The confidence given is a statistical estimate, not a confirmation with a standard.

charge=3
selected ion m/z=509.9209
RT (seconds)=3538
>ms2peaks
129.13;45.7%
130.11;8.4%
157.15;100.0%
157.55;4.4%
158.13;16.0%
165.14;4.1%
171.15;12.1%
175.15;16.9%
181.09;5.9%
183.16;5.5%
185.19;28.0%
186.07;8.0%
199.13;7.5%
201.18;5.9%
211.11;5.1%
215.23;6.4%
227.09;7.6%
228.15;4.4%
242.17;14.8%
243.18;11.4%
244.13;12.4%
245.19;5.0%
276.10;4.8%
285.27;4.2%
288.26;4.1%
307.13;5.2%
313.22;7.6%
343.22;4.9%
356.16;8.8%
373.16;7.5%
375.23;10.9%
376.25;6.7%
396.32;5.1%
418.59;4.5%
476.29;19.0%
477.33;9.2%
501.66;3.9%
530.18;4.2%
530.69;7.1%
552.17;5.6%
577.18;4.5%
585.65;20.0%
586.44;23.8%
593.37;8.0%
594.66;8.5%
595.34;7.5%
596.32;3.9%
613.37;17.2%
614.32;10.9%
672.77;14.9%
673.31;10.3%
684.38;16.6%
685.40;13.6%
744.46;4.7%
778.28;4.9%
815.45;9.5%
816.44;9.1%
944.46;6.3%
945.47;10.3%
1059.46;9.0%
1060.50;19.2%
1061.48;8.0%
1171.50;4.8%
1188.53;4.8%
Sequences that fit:
  ALGVQDEMAHTSIR (very strong, 99%)
Modified residues: none | Chemical formula: C63H106N20O22S | Calculated mass: 1526.7511 Da | Mass error: -6.7 ppm | Share of listed intensity explained: 43% | Taxon: Prymnesium parvum | Precursor neutral mass: 1526.741 Da | Residues the ladder does not order: A1-L2
Annotation:
157.15 a2 or y1-H2O
185.19 b2
476.29 y4
613.37 y5
175.15 y1
684.38 y6
672.77 y12++
242.17 b3
171.15 b4++
375.23 y3
815.45 y7
1059.46 y9
594.66 y10++
313.22 a4
595.34 y5-H2O
944.46 y8
530.18 y9++
288.26 y2

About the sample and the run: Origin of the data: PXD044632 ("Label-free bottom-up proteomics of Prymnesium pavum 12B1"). The sample originates from Prymnesium parvum. The sample: strain: 12B1; material: lyophilized cell pellet; extract: tryptic peptides (urea/SDS lysate). enzyme=trypsin. Instrument and fragmentation method: Orbitrap Fusion, HCD. Fragment tolerance: 0.5 m/z.